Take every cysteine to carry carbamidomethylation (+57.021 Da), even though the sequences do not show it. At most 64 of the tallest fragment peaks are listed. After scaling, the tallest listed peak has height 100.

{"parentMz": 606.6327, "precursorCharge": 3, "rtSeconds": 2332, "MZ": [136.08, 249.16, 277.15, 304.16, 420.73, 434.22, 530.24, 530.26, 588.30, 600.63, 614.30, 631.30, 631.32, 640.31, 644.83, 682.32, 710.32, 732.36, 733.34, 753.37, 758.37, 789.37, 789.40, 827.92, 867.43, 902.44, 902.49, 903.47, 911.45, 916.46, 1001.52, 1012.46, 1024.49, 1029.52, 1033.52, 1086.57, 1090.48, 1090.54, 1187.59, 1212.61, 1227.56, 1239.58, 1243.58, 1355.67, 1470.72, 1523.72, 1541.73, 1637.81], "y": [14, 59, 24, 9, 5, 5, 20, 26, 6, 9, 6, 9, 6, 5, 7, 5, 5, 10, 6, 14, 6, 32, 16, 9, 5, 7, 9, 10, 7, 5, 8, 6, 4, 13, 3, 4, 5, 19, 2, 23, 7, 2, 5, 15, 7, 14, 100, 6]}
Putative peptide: YIADKHGMLGTTPEER
P(correct): 0.99
Chemical formula: C78H124N22O26S
Matched intensity: 68%
Bonds covered: 12 of 15
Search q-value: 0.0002
Order not shown by the fragments: G7-M8, P13-E14, E15-R16
Fragment ions: y14 1541.73, a2 249.16, y7 789.37, y4 530.26, b2 277.15, y10 1090.54, y12 1355.67, y14-H2O 1523.72, imm Y 136.08, b9 1029.52, y6 732.36, y5 631.30, y15++ 827.92, precursor-H2O+++ 600.63, y2 304.16, y8 902.44, y13 1470.72, b12++ 644.83, y11 1227.56, y11++ 614.30, y15-NH3 1637.81, b11 1187.59

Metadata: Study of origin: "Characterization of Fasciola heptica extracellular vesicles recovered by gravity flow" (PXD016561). Sample: Fasciola hepatica. The sample: material: extracellular vesicles from excretory-secretory products; time: adult stage, 5 h culture; extract: gravity flow dialysis isolation. Digest: trypsin.